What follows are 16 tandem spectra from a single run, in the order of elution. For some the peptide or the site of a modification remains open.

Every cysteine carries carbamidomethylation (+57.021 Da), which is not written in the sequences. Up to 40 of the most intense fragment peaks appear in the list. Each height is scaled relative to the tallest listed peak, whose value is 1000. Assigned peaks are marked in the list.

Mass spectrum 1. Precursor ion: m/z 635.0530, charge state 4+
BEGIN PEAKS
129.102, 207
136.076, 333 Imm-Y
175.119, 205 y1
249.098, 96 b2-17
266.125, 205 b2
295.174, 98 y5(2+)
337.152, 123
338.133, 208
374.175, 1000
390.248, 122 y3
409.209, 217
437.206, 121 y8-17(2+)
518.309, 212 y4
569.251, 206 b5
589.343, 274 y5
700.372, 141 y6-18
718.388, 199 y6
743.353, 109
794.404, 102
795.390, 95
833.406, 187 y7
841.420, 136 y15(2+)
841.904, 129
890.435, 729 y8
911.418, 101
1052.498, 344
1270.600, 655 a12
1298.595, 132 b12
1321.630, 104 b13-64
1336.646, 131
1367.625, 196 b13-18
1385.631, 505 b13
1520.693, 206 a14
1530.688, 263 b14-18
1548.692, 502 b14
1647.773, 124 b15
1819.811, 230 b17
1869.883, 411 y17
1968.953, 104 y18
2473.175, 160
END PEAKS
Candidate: HQGVM(+15.99)VGMGQK(+14.02)DSYVGDEAQSKR
Match confidence: 0.70
Runners-up: HQGVM(+15.99)VGMGQKD(+14.02)SYVGDEAQSKR, probability 0.15; anything else, probability 0.15
The doubt is over which residue is modified.

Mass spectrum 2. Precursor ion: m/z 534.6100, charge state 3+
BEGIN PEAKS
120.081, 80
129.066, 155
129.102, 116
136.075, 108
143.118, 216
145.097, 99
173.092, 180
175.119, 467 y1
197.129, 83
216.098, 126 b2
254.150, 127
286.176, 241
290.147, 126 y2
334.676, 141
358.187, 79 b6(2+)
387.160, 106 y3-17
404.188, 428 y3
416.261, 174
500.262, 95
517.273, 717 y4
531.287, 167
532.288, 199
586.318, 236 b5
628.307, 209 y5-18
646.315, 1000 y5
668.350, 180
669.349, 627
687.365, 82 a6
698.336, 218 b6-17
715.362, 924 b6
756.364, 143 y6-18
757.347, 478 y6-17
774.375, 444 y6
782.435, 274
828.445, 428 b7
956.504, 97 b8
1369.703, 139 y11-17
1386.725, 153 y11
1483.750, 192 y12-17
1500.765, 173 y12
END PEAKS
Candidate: TNEK(+14.02)VELQELNDR
Match confidence: 0.70
Runners-up: TNE(+14.02)KVELQELNDR, probability 0.15; anything else, probability 0.15
The doubt is over which residue is modified.

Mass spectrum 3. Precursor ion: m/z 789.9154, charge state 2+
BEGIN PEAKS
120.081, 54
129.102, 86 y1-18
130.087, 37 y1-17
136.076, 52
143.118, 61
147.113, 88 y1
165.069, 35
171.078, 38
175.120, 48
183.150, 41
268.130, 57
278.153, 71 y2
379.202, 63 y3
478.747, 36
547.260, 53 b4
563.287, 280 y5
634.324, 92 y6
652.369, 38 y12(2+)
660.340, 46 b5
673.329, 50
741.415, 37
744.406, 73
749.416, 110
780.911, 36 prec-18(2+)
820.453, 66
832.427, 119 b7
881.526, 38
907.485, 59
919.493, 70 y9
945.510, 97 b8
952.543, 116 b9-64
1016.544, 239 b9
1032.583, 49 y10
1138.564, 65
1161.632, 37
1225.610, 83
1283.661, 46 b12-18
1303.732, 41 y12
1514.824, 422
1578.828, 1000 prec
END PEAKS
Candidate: M(+15.99)QK(+14.02)EITALAPSTMK
Match confidence: 0.85
Runners-up: anything else, probability 0.15
PTMs: oxidation on M1 and methylation on K3; Cleavages seen: 9 of 13

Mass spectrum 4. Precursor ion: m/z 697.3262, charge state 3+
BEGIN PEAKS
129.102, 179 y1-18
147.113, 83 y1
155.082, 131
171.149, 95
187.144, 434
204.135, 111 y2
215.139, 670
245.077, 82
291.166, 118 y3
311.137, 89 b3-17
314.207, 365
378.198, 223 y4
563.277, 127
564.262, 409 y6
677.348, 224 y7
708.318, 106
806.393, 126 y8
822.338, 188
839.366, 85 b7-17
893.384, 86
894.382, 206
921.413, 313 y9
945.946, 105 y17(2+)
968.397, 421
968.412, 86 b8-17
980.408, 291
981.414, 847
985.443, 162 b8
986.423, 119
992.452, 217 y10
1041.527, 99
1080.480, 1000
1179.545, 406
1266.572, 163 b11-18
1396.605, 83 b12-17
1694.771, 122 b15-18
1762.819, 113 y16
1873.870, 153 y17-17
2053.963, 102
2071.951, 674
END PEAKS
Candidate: QAQQERDELADEIAN(+0.98)SSGK
Match confidence: 0.40
Runners-up: anything else, probability 0.60

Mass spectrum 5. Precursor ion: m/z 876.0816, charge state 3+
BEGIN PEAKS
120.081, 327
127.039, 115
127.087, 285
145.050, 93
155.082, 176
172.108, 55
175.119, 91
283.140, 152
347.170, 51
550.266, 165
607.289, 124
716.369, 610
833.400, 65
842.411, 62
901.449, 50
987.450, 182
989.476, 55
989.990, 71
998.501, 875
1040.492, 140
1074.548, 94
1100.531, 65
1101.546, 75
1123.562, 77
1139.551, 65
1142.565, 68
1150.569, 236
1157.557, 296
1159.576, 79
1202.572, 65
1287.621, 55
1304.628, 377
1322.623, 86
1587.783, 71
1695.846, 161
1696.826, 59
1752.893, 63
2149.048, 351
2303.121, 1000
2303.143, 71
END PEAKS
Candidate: unassigned

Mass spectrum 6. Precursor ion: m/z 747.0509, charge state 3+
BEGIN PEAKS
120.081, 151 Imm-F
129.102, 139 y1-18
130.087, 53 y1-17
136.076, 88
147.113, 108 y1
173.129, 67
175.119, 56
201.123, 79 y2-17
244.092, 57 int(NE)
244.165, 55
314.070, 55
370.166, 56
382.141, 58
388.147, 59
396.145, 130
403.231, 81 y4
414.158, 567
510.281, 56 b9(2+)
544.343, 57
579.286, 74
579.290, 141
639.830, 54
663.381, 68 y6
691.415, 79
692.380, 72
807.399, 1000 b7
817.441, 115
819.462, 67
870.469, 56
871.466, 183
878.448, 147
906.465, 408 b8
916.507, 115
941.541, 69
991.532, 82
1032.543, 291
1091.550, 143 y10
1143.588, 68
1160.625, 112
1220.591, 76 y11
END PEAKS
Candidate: LGE(+14.02)HNIEVLEGNEQFINAAK
Match confidence: 0.20
Runners-up: LGEHNIE(+14.02)VLEGNEQFINAAK, probability 0.20; anything else, probability 0.60
The doubt is over which residue is modified.

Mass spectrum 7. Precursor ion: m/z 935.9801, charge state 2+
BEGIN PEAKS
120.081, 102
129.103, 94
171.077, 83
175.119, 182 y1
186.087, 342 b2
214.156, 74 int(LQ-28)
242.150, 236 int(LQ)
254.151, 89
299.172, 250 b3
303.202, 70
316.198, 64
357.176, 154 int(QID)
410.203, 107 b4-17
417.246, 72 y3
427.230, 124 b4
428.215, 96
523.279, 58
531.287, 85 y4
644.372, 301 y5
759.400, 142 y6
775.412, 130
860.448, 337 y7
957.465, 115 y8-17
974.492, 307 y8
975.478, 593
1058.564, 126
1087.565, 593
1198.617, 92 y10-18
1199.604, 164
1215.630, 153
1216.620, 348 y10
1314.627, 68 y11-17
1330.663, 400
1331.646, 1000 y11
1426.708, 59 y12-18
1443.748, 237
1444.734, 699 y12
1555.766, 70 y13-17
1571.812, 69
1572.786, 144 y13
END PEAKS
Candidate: ANLQIDQ(+0.98)INTDLNLER
Match confidence: 0.80
Runners-up: ANLQIDQIN(+0.98)TDLNLER, probability 0.10
The doubt is over which residue is modified.
Protein's organism: Homo sapiens

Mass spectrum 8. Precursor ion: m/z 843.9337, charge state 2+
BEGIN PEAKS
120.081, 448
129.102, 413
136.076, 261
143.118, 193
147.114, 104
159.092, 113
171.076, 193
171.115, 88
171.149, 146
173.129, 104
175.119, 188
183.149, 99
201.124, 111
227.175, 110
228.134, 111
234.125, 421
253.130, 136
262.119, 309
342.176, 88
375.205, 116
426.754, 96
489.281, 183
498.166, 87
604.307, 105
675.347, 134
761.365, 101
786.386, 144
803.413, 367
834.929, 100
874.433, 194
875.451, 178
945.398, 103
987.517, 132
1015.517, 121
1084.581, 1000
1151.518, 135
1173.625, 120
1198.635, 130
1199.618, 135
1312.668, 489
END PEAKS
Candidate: unknown

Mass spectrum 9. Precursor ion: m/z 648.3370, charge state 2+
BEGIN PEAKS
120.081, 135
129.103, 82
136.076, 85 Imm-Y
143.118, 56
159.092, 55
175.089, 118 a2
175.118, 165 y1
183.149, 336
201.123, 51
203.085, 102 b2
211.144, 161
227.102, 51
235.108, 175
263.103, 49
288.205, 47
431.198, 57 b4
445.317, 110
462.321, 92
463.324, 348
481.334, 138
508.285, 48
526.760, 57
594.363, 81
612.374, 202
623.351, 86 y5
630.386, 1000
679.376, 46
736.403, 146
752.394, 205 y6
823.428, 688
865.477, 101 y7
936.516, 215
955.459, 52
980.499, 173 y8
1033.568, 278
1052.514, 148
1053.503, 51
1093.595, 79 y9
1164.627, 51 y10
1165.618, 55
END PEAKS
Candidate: MALDIEIATYR
Match confidence: 0.90
Runners-up: nothing close
PTMs: none; Cleavages seen: 7 of 10

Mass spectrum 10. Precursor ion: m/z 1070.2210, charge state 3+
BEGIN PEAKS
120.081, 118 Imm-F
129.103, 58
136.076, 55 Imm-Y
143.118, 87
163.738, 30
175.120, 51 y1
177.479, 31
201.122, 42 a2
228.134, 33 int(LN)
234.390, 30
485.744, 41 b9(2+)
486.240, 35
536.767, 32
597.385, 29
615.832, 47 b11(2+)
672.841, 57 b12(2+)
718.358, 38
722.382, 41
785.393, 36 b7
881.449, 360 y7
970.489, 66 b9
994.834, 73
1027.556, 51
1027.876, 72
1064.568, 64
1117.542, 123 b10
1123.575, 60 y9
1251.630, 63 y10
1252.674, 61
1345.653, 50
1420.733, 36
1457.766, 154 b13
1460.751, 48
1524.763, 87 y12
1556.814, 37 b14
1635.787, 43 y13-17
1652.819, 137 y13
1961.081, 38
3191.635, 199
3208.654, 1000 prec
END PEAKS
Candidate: EVK(+14.02)GDLENAFLNLVQCIQNKPLYFADR
Match confidence: 0.25
Runners-up: E(+14.02)VKGDLENAFLNLVQCIQNKPLYFADR, probability 0.05; EVKGDLE(+14.02)NAFLNLVQCIQNKPLYFADR, probability 0.05; anything else, probability 0.65
The doubt is over which residue is modified.

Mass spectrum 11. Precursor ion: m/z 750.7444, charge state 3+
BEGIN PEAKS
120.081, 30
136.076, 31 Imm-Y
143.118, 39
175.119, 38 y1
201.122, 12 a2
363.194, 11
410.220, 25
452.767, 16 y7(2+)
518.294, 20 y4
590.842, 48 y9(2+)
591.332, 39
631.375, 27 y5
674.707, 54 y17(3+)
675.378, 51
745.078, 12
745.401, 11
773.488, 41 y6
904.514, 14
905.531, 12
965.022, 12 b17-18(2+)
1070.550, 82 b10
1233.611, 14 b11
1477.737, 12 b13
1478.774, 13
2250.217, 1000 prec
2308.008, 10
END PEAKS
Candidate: LDLAGRDLTDYLMK(+14.02)ILTER
Match confidence: 0.40
Runners-up: anything else, probability 0.60

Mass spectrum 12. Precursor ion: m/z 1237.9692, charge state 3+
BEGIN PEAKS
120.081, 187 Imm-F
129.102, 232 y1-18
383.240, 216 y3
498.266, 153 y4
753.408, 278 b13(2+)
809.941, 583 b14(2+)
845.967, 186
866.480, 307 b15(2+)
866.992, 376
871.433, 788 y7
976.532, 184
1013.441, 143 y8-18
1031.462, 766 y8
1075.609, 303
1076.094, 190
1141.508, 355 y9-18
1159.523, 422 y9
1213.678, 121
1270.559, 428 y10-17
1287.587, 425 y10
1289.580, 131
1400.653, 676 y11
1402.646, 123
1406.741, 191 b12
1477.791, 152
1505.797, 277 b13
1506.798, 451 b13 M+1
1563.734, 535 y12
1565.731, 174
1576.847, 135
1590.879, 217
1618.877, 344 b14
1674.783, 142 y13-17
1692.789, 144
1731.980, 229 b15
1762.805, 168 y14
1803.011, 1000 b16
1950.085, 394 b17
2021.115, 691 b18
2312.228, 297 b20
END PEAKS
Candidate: FK(+14.02)DLGEENFKALVLIAFAQYLQQCPFEDHVK
Match confidence: 0.30
Runners-up: FKDLGEENFK(+14.02)ALVLIAFAQYLQQCPFEDHVK, probability 0.30; FKDLGE(+14.02)ENFKALVLIAFAQYLQQCPFEDHVK, probability 0.10; FKDLGEE(+14.02)NFKALVLIAFAQYLQQCPFEDHVK, probability 0.10; anything else, probability 0.20
The doubt is over which residue is modified.

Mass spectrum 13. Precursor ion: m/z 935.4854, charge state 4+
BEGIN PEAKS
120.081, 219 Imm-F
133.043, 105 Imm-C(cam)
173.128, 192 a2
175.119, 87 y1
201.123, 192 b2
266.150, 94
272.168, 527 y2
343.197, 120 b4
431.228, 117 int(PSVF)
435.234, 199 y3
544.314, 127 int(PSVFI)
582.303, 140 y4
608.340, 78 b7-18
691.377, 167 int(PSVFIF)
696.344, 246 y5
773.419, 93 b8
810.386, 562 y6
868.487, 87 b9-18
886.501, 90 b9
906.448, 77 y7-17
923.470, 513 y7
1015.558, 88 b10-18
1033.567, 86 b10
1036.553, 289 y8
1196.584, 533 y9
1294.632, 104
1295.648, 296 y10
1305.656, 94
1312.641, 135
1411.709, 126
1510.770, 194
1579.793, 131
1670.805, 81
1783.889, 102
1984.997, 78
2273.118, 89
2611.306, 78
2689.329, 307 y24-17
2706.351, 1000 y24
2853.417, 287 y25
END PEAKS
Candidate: TVAAPSVFIFPPSDEQLK(+14.02)SGTASVVCLLNNFYPR
Match confidence: 0.25
Runners-up: TVAAPSVFIFPPSDE(+14.02)QLKSGTASVVCLLNNFYPR, probability 0.05; anything else, probability 0.70
The doubt is over which residue is modified.

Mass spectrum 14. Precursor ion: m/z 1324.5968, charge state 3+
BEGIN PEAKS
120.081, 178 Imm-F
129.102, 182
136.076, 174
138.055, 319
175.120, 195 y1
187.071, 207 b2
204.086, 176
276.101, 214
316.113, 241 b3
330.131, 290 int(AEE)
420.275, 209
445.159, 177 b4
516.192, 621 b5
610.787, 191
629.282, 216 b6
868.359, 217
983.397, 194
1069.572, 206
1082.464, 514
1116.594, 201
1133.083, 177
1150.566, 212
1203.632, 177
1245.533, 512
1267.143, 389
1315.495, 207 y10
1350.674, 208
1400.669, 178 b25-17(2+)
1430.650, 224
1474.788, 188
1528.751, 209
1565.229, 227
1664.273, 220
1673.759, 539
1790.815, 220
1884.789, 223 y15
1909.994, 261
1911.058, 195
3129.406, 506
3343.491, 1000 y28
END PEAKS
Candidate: DAEEAISQTIDTIVDMIKNNVEQVCCSFECQ(+0.98)PAR
Match confidence: 0.45
Runners-up: DAEEAISQTIDTIVDMIKNN(+0.98)VEQVCCSFECQPAR, probability 0.10; anything else, probability 0.45

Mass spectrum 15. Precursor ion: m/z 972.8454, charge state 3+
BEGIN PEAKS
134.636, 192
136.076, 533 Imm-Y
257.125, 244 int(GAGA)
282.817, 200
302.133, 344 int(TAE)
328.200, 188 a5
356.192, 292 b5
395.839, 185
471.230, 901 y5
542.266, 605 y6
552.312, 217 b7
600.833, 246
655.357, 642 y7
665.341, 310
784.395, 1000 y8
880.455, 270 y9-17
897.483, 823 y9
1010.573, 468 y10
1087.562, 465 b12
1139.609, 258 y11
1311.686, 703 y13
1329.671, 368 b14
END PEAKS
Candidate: VGAGAPVYMAAVLEYLTAEILELAGN(-17.03)AAR
Match confidence: 0.35
Runners-up: anything else, probability 0.65

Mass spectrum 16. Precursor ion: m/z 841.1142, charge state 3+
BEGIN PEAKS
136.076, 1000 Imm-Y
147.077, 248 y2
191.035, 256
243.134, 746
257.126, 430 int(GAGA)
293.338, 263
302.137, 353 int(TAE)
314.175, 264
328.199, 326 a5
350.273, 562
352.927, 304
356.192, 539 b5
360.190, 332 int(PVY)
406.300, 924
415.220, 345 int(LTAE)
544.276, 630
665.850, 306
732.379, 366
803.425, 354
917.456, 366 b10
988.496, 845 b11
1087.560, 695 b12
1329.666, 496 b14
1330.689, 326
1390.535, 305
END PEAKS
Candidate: VGAGAPVYMAAVLEYLTAEILELAG
Match confidence: 0.90
Runners-up: nothing close
PTMs: none; Cleavages seen: 6 of 24

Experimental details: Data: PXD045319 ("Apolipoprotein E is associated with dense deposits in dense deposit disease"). Sample organism: Homo sapiens. Recorded for this sample: material: laser-microdissected glomeruli (FFPE kidney biopsy). Digestion enzyme: trypsin.